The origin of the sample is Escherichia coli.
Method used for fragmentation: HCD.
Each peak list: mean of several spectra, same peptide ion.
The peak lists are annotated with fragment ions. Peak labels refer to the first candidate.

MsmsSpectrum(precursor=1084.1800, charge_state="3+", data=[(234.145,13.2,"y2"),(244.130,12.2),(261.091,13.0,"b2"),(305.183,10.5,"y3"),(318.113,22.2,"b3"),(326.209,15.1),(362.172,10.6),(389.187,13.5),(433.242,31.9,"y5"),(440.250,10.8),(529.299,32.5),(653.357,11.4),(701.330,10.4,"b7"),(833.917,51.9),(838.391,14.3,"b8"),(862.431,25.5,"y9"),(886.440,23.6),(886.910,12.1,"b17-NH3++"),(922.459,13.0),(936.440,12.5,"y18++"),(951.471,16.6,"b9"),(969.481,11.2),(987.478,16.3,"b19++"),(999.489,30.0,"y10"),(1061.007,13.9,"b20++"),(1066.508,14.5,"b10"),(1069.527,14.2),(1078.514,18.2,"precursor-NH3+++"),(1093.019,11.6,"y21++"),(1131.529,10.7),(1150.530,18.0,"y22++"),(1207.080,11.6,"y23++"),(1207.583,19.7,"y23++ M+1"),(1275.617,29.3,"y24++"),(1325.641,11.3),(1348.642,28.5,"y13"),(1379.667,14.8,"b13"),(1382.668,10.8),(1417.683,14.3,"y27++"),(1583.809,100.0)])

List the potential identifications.
MEGVANVHLDALEHGDTIAFMHSVQDGAASK, high, 99%